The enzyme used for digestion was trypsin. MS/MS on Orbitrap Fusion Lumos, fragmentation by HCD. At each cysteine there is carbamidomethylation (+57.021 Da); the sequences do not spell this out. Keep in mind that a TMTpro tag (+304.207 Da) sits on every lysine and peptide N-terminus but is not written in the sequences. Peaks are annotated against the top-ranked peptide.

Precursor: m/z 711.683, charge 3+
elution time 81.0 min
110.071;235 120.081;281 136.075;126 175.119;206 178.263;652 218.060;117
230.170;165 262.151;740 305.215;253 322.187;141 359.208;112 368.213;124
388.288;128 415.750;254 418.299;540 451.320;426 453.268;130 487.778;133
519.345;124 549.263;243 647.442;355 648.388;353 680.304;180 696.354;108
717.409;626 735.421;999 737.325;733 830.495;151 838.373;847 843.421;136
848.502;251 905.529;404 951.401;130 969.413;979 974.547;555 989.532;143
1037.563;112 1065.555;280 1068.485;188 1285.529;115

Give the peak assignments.
175.119: y(1) +R
262.151: y(2) +S
549.263: y(5) +TAD
680.304: y(6) +M
737.325: y(7) +G
838.373: y(8) +T
969.413: y(9) +M
1068.485: y(10) +V
1285.529: y(12) +GC
418.299: b(1) +I
519.345: b(2) +T
648.388: b(3) +E
735.421: b(4) +S
848.502: b(5) +I
905.529: b(6) +G
1065.555: b(7) +C
951.401: y(9)-H2O
717.409: b(4)-H2O
830.495: b(5)-H2O
1037.563: a(7)
218.060: internal-GC
305.215: intact tag

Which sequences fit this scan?
ITESIGCVMTGMTADSR
ID confidence: 99%

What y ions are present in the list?
y1, y2, y5, y6, y7, y8, y9, y10 and y12.